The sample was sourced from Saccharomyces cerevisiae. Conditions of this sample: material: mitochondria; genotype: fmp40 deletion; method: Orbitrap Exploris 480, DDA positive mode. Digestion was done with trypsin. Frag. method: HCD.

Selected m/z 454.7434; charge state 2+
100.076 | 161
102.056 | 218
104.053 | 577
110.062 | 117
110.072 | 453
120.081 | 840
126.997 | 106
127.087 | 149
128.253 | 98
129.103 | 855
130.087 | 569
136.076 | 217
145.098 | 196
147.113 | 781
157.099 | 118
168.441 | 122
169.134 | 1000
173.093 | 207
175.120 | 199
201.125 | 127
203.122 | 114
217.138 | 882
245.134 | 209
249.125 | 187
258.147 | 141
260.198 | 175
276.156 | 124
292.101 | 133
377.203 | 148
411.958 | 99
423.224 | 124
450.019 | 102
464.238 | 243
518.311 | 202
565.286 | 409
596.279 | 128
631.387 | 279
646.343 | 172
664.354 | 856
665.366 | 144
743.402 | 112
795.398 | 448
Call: LMVTSTEK
How sure: almost certain
Modifications: none | Molecular formula: C38H69N9O14S | Monoisotopic mass: 907.4685 Da | Matched intensity: 54% | From protein: Malonyl CoA-acyl carrier protein transacylase, mitochondrial (MCT1, Q12283) | Protein positions: 133-140 | Protein's organism: Saccharomyces cerevisiae | Neutral mass: 907.472 Da | Order not shown by the fragments: none
Ions assigned: 102.056 [immonium E]; 104.053 [immonium M]; 129.103 [y1-H2O]; 130.087 [y1-NH3]; 147.113 [y1]; 201.125 [internal-VT]; 217.138 [a2]; 245.134 [b2]; 258.147 [y2-H2O]; 276.156 [y2]; 377.203 [y3]; 464.238 [y4]; 565.286 [y5]; 646.343 [y6-H2O]; 664.354 [y6]; 795.398 [y7]